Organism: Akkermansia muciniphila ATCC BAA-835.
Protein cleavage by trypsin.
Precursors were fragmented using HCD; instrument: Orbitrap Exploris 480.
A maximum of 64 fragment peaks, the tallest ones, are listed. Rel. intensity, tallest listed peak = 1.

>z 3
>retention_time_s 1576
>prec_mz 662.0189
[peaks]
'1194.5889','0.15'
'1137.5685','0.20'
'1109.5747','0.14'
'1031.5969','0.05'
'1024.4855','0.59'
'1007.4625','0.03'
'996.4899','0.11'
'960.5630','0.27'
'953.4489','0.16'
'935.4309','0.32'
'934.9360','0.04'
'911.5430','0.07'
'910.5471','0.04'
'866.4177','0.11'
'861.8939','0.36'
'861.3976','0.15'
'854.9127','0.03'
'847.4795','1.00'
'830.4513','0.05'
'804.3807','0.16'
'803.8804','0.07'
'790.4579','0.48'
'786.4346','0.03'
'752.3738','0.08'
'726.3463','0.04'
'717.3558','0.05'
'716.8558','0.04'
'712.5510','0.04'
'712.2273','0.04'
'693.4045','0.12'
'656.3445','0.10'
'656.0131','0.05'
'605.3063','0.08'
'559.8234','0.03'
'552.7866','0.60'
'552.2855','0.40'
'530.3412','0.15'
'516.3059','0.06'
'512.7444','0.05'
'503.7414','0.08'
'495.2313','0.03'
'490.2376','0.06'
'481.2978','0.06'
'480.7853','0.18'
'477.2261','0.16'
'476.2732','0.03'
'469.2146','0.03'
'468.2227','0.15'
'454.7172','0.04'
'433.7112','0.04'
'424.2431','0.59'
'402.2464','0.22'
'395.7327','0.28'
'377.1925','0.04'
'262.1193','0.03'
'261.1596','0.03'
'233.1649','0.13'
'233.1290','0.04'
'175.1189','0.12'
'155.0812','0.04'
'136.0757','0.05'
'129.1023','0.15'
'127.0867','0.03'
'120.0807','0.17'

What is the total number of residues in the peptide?
18 residues in total.

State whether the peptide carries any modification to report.
No.

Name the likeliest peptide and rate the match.
GYRVEFNSAIGPYKGGLR (prob. 99%)

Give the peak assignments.
847.48 y8 | 424.24 y8++ | 1024.49 b9 | 790.46 y7 | 935.43 b8-H2O | 395.73 y7++ | 960.56 y9 | 402.25 y4 | 1137.57 b10 | 480.79 y9++ | 120.08 F immonium | 953.45 b8 | 477.23 b8++ | 1194.59 b11 | 468.22 b8-H2O++ | 530.34 y5 | 1109.57 a10 | 693.40 y6 | 175.12 y1 | 866.42 b7 | 996.49 a9 | 656.34 precursor-NH3+++ | 503.74 b9-H2O++ | 605.31 b5 | 752.37 b6 | 516.31 y10++ | 1031.60 y10 | 656.01 precursor-H2O+++ | 512.74 b9++ | 136.08 Y immonium | 830.45 y8-NH3 | 433.71 b7++ | 155.08 int GP | 377.19 b3 | 262.12 int FN | 559.82 y11++ | 127.09 int GP-CO | 1007.46 b9-NH3